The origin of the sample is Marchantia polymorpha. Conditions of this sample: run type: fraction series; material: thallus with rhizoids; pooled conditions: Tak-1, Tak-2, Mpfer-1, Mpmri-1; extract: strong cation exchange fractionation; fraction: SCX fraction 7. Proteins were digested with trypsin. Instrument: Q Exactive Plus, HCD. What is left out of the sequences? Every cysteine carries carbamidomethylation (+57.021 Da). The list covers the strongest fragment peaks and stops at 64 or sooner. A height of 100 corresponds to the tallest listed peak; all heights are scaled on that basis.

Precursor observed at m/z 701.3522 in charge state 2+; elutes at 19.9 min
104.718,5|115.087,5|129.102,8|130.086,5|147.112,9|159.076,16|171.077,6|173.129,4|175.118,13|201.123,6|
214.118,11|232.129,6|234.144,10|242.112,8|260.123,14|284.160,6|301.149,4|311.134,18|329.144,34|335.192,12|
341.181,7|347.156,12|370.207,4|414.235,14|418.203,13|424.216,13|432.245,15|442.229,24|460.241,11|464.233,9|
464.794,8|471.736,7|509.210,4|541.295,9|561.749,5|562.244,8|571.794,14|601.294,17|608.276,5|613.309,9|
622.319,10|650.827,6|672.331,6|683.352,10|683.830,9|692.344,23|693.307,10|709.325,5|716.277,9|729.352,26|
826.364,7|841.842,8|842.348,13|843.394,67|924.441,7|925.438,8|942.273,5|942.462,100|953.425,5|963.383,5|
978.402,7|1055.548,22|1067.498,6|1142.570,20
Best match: TGTSIVNGAHETSK
Chance of being right: 0.99
Mods: none
Theoretical neutral mass: 1400.6896 Da
Protein match: W2 domain-containing protein (AXG93_685s1060, A0A176WF14)
Protein's organism: Marchantia polymorpha
Residues whose order the peaks leave open: none
Fragment assignments:
  147.112 y(1)
  234.144 y(2)
  335.192 y(3)
  464.233 y(4)
  601.294 y(5)
  672.331 y(6)
  729.352 y(7)
  843.394 y(8)
  942.462 y(9)
  471.736 y(9)++
  1055.548 y(10)
  1142.570 y(11)
  571.794 y(11)++
  622.319 y(12)++
  650.827 y(13)++
  159.076 b(2)
  260.123 b(3)
  347.156 b(4)
  460.241 b(5)
  129.102 y(1)-H2O
  130.086 y(1)-NH3
  826.364 y(8)-NH3
  925.438 y(9)-NH3
  613.309 y(12)-H2O++
  242.112 b(3)-H2O
  329.144 b(4)-H2O
  442.229 b(5)-H2O
  541.295 b(6)-H2O
  232.129 a(3)
  432.245 a(5)
  692.344 parent-H2O++
  173.129 SI-CO internal
  201.123 SI internal
  214.118 VN internal
  414.235 SIVN internal